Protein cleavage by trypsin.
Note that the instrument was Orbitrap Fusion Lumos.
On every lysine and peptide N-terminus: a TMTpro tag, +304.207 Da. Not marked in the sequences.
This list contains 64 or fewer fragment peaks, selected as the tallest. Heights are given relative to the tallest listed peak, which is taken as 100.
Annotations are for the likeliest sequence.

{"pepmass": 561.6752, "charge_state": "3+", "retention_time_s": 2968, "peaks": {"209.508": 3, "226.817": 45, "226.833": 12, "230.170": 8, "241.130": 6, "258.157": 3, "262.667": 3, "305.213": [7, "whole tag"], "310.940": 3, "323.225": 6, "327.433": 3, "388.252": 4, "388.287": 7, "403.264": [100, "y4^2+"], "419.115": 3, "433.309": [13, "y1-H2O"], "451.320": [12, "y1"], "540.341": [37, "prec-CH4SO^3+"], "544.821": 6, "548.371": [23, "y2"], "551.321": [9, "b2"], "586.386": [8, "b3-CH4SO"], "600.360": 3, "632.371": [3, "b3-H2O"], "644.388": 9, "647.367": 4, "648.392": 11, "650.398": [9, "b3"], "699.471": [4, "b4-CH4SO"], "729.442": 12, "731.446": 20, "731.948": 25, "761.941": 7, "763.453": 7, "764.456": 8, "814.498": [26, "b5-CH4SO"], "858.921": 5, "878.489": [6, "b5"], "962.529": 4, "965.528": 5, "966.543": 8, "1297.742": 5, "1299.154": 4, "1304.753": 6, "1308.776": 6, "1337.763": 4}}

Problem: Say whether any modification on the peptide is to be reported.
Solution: Yes. To report: oxidation on M1.

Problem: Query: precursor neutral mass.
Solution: The value is 1682.004 Da, the product of (m/z − 1.00728) and 3.

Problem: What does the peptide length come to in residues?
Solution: Number of residues: 9.

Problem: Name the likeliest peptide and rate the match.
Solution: M(+15.99)VVIDTRPK (confidence 95%)